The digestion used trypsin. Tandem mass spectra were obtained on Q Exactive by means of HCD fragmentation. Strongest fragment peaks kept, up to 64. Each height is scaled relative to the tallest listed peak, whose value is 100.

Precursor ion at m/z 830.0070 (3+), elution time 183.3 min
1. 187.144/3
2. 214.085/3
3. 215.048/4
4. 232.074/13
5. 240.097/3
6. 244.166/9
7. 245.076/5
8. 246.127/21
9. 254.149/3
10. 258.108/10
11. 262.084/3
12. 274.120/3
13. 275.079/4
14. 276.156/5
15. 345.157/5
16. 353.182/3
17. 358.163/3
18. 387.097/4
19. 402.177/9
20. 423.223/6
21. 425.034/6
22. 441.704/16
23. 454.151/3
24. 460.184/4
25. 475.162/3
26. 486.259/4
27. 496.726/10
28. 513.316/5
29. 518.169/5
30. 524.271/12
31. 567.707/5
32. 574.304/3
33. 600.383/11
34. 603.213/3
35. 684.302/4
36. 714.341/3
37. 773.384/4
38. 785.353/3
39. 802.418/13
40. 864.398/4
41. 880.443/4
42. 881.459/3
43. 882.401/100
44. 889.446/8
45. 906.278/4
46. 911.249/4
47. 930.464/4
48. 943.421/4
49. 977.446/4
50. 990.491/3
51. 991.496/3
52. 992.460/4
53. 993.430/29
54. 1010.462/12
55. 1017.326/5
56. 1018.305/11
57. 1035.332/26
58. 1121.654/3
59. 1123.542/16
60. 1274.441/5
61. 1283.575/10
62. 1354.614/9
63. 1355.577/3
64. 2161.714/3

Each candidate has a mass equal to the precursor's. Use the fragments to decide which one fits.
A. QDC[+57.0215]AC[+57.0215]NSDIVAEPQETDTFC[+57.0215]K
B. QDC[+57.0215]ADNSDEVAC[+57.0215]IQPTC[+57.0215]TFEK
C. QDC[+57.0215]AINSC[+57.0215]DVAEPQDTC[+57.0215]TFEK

B, namely QDC[+57.0215]ADNSDEVAC[+57.0215]IQPTC[+57.0215]TFEK. Matched b and y fragment ions: 1 for A, 13 for B and 6 for C.

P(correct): 99%
Matched peaks: 232.074 [internal C[+57.0215]A], 245.076 [internal DE], 246.127 [internal C[+57.0215]I-CO], 262.084 [internal TC[+57.0215]], 274.120 [internal C[+57.0215]I], 276.156 [y2], 345.157 [internal AC[+57.0215]I], 387.097 [b3-NH3], 402.177 [internal C[+57.0215]IQ], 423.223 [y3], 441.704 [y7²⁺], 460.184 [internal EVAC[+57.0215]], 475.162 [b4], 496.726 [y8-H2O²⁺], 524.271 [y4], 684.302 [y5], 785.353 [y6], 864.398 [y7-H2O], 882.401 [y7], 993.430 [y8-NH3], 1010.462 [y8], 1017.326 [b9-H2O], 1018.305 [b9-NH3], 1035.332 [b9], 1123.542 [y9], 1283.575 [y10], 1354.614 [y11]